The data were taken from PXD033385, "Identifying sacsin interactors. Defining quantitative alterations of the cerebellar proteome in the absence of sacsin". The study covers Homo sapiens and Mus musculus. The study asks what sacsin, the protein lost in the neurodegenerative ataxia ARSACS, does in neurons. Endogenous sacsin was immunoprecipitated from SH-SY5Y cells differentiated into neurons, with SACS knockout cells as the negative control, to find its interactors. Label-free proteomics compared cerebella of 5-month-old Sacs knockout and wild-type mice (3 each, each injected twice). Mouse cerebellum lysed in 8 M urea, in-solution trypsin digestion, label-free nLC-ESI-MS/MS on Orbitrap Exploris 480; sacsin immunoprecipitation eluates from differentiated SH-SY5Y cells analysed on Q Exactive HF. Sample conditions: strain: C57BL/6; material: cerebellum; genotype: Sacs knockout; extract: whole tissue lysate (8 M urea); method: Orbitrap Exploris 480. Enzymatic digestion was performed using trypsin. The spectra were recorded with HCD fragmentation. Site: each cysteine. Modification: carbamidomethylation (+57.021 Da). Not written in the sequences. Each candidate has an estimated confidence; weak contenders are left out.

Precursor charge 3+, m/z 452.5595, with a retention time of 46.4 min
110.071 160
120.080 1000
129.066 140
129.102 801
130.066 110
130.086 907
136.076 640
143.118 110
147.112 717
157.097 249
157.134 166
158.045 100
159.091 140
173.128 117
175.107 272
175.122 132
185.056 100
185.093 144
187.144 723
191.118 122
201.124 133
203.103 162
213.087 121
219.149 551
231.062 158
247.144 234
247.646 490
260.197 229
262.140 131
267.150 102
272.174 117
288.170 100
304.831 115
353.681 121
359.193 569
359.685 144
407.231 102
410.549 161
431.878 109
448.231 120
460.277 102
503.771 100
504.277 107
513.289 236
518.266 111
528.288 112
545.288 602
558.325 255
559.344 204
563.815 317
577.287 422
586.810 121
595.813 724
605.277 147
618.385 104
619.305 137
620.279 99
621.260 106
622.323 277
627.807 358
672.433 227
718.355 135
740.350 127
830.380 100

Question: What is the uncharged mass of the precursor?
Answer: Multiplying (m/z − 1.00728) by 3 gives a neutral mass of 1354.657 Da.

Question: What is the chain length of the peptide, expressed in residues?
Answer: The peptide is 11 residues long.

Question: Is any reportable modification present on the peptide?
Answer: Yes, report oxidation on M3 and oxidation on M9.

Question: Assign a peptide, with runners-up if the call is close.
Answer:
#1 TTM(ox)RDLSQM(ox)LK [0.99]

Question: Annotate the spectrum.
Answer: 147.112 = y1 | 260.197 = y2 | 407.231 = y3 | 622.323 = y5 | 503.771 = y8++ | 577.287 = y9++ | 627.807 = y10++ | 203.103 = b2 | 621.260 = b5 | 605.277 = b10++ | 129.102 = y1-H2O | 130.086 = y1-NH3 | 518.266 = y4-NH3 | 558.325 = y5-CH4SO | 545.288 = y9-CH4SO++ | 595.813 = y10-CH4SO++ | 619.305 = y10-NH3++ | 185.093 = b2-H2O | 175.107 = a2 | 504.277 = y8++ isotope

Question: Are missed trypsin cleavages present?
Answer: Total missed: 1 (after R4).

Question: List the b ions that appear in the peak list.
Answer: b2, b5 and b10.

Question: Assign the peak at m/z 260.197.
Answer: The peak at m/z 260.197 comes from y2, that is, the last 2 residues (LK), charge 1+.

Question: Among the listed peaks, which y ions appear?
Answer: y1, y2, y3, y5, y8, y9 and y10.